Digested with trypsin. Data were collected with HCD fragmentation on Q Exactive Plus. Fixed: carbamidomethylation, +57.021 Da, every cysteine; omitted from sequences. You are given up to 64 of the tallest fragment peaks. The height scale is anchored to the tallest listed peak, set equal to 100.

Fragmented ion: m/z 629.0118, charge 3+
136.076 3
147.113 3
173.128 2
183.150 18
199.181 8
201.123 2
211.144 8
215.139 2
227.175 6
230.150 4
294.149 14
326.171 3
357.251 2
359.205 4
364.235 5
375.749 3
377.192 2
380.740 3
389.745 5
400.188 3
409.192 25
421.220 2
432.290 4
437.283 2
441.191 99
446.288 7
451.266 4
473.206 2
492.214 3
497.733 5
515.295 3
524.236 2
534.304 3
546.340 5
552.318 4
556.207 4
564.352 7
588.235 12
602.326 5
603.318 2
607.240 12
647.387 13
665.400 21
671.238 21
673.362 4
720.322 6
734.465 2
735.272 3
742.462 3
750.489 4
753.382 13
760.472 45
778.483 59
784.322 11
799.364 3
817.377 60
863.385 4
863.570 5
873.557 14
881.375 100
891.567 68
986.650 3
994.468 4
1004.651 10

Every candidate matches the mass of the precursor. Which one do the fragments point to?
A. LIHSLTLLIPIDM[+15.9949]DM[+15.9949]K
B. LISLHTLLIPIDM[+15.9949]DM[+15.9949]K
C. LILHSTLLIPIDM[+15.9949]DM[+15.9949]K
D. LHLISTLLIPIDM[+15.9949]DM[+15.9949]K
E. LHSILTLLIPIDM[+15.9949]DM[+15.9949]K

Option A. Totals of matched b and y ions: 19 for A, 17 for B, 17 for C, 17 for D and 17 for E.

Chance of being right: 99%
Ions assigned: y1 147.113, internal SL-CO 173.128, internal IP-CO 183.150, a2 199.181, internal SL 201.123, internal IP 211.144, internal LT 215.139, b2 227.175, y2-CH4SO 230.150, y2 294.149, internal PID 326.171, b3 364.235, b7-H2O++ 380.740, b7++ 389.745, y7-CH4SO++ 409.192, b8-H2O++ 437.283, y7++ 441.191, b8++ 446.288, b4 451.266, internal PIDM[+15.9949] 473.206, y4-CH4SO 492.214, y8++ 497.733, b5-H2O 546.340, y4 556.207, b5 564.352, internal PIDM[+15.9949]D 588.235, y5-CH4SO 607.240, b6-H2O 647.387, b6 665.400, y5 671.238, y6-CH4SO 720.322, internal PIDM[+15.9949]DM[+15.9949] 735.272, a7 750.489, b7-H2O 760.472, b7 778.483, y6 784.322, y7-CH4SO 817.377, a8 863.570, b8-H2O 873.557, y7 881.375, b8 891.567, b9-H2O 986.650, y8 994.468, b9 1004.651